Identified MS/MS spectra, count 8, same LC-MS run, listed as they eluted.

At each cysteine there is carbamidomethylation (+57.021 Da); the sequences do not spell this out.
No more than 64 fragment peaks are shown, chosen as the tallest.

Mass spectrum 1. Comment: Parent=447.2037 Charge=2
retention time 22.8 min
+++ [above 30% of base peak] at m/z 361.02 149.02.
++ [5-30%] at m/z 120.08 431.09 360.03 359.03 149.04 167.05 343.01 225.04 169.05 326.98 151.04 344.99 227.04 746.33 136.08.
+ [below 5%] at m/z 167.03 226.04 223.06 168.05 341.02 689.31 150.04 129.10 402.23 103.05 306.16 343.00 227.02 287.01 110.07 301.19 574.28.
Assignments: [(301.19, "y3+"), (402.23, "y4+"), (574.28, "y6+"), (689.31, "y7+"), (746.33, "y8+"), (129.10, "y1-H2O+"), (120.08, "F immonium")]
Proposed peptides: {"FGDGDTGPK": "90%"}
Molecular formula: C38H56N10O15; Calculated mass: 892.3927 Da; Mass error: +0.2 ppm; Backbone bonds with an ion: 5 of 8; Measured neutral mass: 892.393 Da

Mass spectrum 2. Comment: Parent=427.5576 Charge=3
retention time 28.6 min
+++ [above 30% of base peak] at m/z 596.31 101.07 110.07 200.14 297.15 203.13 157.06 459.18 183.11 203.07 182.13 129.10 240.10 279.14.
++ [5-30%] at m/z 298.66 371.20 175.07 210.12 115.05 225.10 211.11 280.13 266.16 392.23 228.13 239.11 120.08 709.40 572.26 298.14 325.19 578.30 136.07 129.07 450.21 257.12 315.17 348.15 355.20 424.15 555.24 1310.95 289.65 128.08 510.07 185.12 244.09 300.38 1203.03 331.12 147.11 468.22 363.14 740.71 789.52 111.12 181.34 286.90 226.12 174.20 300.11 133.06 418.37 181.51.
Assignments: [(147.11, "y1+"), (371.20, "y3+"), (596.31, "y5+"), (298.66, "y5++"), (709.40, "y6+"), (355.20, "y6++"), (203.07, "b2+"), (331.12, "b3+"), (459.18, "b4+"), (572.26, "b5+"), (129.10, "y1-H2O+"), (266.16, "y2-H2O+"), (578.30, "y5-H2O+"), (289.65, "y5-H2O++"), (555.24, "b5-NH3+"), (175.07, "a2+"), (450.21, "int(PQSH)"), (101.07, "Q immonium"), (110.07, "H immonium")]
Proposed peptides: {"SDQQILPQSHK": "99%"}
Molecular formula: C54H89N17O19; Calculated mass: 1279.6521 Da; Mass error: -0.9 ppm; Backbone bonds with an ion: 7 of 10; Protein's organism: Brugia malayi; Measured neutral mass: 1279.651 Da

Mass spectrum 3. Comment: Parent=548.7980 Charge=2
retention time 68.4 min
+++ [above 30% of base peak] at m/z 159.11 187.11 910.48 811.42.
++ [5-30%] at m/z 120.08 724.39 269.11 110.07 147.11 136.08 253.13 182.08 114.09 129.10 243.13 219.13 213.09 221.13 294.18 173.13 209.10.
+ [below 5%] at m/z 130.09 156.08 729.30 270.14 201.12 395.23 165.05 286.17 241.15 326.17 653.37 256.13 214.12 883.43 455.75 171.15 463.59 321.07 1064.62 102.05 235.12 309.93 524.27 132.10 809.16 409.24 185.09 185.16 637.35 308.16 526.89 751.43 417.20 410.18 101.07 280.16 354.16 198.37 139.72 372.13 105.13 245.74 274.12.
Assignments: [(147.11, "y1+"), (294.18, "y2+"), (395.23, "y3+"), (524.27, "y4+"), (637.35, "y5+"), (724.39, "y6+"), (811.42, "y7+"), (910.48, "y8+"), (455.75, "y8++"), (187.11, "b2+"), (286.17, "b3+"), (129.10, "y1-H2O+"), (130.09, "y1-NH3+"), (159.11, "a2+"), (173.13, "int(SL-CO)"), (201.12, "int(SL)"), (243.13, "int(LE)"), (417.20, "int(SSLE)"), (102.05, "E immonium"), (120.08, "F immonium")]
Proposed peptides: {"SVVSSLETFK": "99%"}
Molecular formula: C49H81N11O17; Calculated mass: 1095.5812 Da; Mass error: +0.2 ppm; Backbone bonds with an ion: 8 of 9; Protein's organism: Brugia malayi; Measured neutral mass: 1095.581 Da

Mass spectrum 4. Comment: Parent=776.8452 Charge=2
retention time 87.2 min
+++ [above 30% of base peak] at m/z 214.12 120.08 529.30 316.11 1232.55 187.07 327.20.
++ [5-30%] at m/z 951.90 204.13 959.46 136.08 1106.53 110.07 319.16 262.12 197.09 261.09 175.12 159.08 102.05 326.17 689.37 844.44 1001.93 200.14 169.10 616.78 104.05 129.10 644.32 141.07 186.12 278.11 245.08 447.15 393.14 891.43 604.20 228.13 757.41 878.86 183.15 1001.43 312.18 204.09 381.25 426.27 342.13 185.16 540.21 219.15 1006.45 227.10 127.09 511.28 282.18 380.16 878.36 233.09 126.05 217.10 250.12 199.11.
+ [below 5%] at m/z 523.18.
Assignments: [(204.13, "y2+"), (319.16, "y3+"), (529.30, "y5+"), (644.32, "y6+"), (757.41, "y7+"), (844.44, "y8+"), (959.46, "y9+"), (1106.53, "y10+"), (187.07, "b2+"), (316.11, "b3+"), (447.15, "b4+"), (129.10, "y1-H2O+"), (186.12, "y2-H2O+"), (511.28, "y5-H2O+"), (159.08, "a2+"), (326.17, "int(LDP)"), (523.18, "int(DEMF)"), (102.05, "E immonium"), (104.05, "M immonium"), (120.08, "F immonium")]
Proposed peptides: {"ADEMFDSLDPIDGK": "99%"}
Molecular formula: C66H101N15O26S; Calculated mass: 1551.6763 Da; Mass error: -0.3 ppm; Backbone bonds with an ion: 10 of 13; Protein's organism: Brugia malayi; Measured neutral mass: 1551.676 Da

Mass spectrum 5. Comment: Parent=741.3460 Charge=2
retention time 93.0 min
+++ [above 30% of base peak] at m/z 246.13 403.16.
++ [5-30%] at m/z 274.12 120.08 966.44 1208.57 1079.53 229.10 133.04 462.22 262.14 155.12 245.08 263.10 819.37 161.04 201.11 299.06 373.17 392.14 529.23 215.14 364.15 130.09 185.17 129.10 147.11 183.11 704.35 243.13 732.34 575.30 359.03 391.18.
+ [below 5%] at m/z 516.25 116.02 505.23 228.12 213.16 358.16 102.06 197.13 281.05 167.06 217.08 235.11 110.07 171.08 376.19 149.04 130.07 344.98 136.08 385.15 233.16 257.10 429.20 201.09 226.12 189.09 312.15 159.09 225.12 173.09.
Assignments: [(147.11, "y1+"), (262.14, "y2+"), (391.18, "y3+"), (462.22, "y4+"), (575.30, "y5+"), (704.35, "y6+"), (819.37, "y7+"), (966.44, "y8+"), (1079.53, "y9+"), (1208.57, "y10+"), (274.12, "b2+"), (403.16, "b3+"), (516.25, "b4+"), (129.10, "y1-H2O+"), (130.09, "y1-NH3+"), (373.17, "y3-H2O+"), (385.15, "b3-H2O+"), (133.04, "a1+"), (246.13, "a2+"), (732.34, "precursor-H2O++"), (173.09, "int(AE-CO)"), (201.09, "int(AE)"), (215.14, "int(LE-CO)"), (217.08, "int(DE-CO)"), (225.12, "int(LE-H2O)"), (235.11, "int(FD-CO)"), (243.13, "int(LE)"), (245.08, "int(DE)"), (263.10, "int(FD)"), (358.16, "int(DEI)"), (376.19, "int(LFD)"), (392.14, "int(FDE)"), (429.20, "int(DEIA)"), (505.23, "int(ELFD)"), (102.06, "E immonium"), (120.08, "F immonium")]
Proposed peptides: {"CLELFDEIAEDK": "99%"}
Molecular formula: C64H100N14O24S; Calculated mass: 1480.6756 Da; Mass error: +1.3 ppm; Backbone bonds with an ion: 10 of 11; Protein's organism: Brugia malayi; Measured neutral mass: 1480.677 Da

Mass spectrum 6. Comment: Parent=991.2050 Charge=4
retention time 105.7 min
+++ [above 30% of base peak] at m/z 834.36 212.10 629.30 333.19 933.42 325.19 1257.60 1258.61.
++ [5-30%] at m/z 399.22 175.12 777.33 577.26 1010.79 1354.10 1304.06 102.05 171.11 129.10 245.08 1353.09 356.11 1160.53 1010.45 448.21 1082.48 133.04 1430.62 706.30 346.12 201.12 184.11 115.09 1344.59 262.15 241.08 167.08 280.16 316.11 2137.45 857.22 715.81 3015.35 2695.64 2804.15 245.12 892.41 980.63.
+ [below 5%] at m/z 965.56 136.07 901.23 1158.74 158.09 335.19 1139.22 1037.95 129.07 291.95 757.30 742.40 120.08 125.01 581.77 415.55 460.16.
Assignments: [(175.12, "y1+"), (262.15, "y2+"), (333.19, "y3+"), (448.21, "y4+"), (577.26, "y5+"), (706.30, "y6+"), (777.33, "y7+"), (834.36, "y8+"), (933.42, "y9+"), (1257.60, "y12+"), (629.30, "y12++"), (171.11, "b2+"), (399.22, "b4+"), (742.40, "b7+"), (1430.62, "b13+"), (1353.09, "b25++"), (158.09, "y1-NH3+"), (245.12, "y2-NH3+"), (1344.59, "b25-NH3++"), (129.07, "int(GA)"), (184.11, "int(PN-CO)"), (212.10, "int(PN)"), (245.08, "int(ED)"), (316.11, "int(DEA)"), (325.19, "int(PNL)"), (346.12, "int(TED)"), (102.05, "E immonium"), (133.04, "C(cam) immonium"), (1258.61, "y12+ iso1")]
Proposed peptides: {"LGLDITEDEEDEAIASVSGEKDECVPNLVGAEEDASR": "90%"}
Molecular formula: C162H261N43O70S; Calculated mass: 3960.7906 Da; Mass error: +0.1 ppm; Backbone bonds with an ion: 14 of 36; Protein's organism: Brugia malayi; Measured neutral mass: 3960.791 Da

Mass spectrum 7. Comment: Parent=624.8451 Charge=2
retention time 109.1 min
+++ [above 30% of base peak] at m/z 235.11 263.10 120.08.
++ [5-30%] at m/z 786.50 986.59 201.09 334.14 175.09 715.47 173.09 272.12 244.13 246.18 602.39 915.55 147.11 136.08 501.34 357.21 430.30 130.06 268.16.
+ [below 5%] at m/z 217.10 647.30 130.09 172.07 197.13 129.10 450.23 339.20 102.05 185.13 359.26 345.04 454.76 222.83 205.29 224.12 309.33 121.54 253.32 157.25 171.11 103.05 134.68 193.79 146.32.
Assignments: [(147.11, "y1+"), (246.18, "y2+"), (359.26, "y3+"), (430.30, "y4+"), (501.34, "y5+"), (602.39, "y6+"), (715.47, "y7+"), (786.50, "y8+"), (915.55, "y9+"), (986.59, "y10+"), (263.10, "b2+"), (334.14, "b3+"), (647.30, "b6+"), (129.10, "y1-H2O+"), (130.09, "y1-NH3+"), (235.11, "a2+"), (173.09, "int(TA)"), (185.13, "int(AL)"), (201.09, "int(AE)"), (244.13, "int(TAA)"), (272.12, "int(AEA)"), (357.21, "int(ALTA)"), (102.05, "E immonium"), (120.08, "F immonium")]
Proposed peptides: {"DFAEALTAALVK": "99%"}
Molecular formula: C57H93N13O18; Calculated mass: 1247.6762 Da; Mass error: -0.4 ppm; Backbone bonds with an ion: 10 of 11; Protein's organism: Brugia malayi; Measured neutral mass: 1247.676 Da

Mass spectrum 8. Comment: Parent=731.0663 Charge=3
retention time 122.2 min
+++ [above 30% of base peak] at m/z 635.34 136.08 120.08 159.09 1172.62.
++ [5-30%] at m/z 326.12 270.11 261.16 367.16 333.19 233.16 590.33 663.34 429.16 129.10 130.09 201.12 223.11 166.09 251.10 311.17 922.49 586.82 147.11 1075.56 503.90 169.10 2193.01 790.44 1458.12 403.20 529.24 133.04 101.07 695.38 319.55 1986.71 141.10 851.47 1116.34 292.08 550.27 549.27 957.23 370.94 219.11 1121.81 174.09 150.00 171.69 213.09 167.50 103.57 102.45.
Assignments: [(147.11, "y1+"), (333.19, "y2+"), (590.33, "y5+"), (790.44, "y7+"), (1075.56, "y10+"), (1172.62, "y11+"), (586.82, "y11++"), (635.34, "y12++"), (261.16, "b2+"), (851.47, "b7+"), (922.49, "b8+"), (129.10, "y1-H2O+"), (130.09, "y1-NH3+"), (233.16, "a2+"), (141.10, "int(AP-CO)"), (169.10, "int(AP)"), (201.12, "int(LS)"), (270.11, "int(PGD)"), (367.16, "int(PPGD)"), (101.07, "Q immonium"), (120.08, "F immonium"), (136.08, "Y immonium"), (159.09, "W immonium")]
Proposed peptides: {"FLIQSVYAPPGDLSLGSIWK": "90%"}
Molecular formula: C105H159N23O28; Calculated mass: 2190.1725 Da; Mass error: +2.1 ppm; Backbone bonds with an ion: 9 of 19; Protein's organism: Brugia malayi; Measured neutral mass: 2190.177 Da

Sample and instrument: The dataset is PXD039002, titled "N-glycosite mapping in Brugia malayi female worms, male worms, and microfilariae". The analysed material came from Brugia malayi. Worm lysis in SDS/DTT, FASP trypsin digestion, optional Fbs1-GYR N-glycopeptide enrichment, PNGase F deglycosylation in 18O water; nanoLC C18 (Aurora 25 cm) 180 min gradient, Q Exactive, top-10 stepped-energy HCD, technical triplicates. The sample: material: whole worms; time: adult female; treatment: PNGase F deglycosylation in 18O water; extract: total tryptic peptides (no enrichment). For digestion, trypsin was used. Instrument: Q Exactive, HCD.